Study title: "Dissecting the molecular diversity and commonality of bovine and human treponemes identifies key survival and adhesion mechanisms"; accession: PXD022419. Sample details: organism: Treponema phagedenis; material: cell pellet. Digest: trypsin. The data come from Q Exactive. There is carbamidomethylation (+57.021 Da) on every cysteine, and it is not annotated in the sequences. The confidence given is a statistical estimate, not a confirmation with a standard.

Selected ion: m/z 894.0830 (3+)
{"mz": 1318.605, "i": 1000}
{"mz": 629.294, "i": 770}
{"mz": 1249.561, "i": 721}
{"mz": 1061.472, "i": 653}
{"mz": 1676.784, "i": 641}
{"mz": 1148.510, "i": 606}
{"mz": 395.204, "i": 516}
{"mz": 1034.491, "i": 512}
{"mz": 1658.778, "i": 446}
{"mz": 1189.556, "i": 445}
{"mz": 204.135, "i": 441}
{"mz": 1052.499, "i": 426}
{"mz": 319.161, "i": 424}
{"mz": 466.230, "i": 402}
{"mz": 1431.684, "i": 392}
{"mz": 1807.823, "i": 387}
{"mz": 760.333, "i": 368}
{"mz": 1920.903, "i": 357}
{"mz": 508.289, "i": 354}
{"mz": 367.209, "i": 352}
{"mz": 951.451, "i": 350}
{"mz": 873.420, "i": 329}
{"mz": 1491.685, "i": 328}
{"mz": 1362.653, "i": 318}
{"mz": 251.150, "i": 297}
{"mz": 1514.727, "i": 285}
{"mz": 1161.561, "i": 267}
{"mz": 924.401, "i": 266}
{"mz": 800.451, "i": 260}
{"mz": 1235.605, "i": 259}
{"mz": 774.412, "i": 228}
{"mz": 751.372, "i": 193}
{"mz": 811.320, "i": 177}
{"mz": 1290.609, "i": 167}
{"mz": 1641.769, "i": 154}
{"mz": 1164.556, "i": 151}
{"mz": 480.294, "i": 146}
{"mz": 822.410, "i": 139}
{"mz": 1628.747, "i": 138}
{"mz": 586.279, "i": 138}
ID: VSAHINEAETHELTSGMLMYFDGK
Reliability: 0.99
Close rivals: -
Mods: none
Chemical formula: C116H178N30O39S2
Precursor error: -1.4 ppm
Explained intensity: 90%
Measured neutral mass: 2679.227 Da
Assignments:
* 204.135 = y2
* 251.150 = internal-HI
* 319.161 = y3
* 367.209 = a4
* 395.204 = b4
* 466.230 = y4
* 480.294 = a5
* 508.289 = b5
* 586.279 = b11-H2O++
* 629.294 = y5
* 751.372 = b7
* 760.333 = y6
* 822.410 = b8
* 873.420 = y7
* 951.451 = b9
* 1034.491 = b10-H2O
* 1052.499 = b10
* 1061.472 = y9
* 1148.510 = y10
* 1161.561 = a11
* 1189.556 = b11
* 1249.561 = y11
* 1290.609 = a12
* 1318.605 = b12
* 1362.653 = y12
* 1431.684 = b13
* 1491.685 = y13
* 1514.727 = b14-H2O
* 1628.747 = y14
* 1658.778 = b16-H2O
* 1676.784 = b16
* 1807.823 = b17
* 1920.903 = b18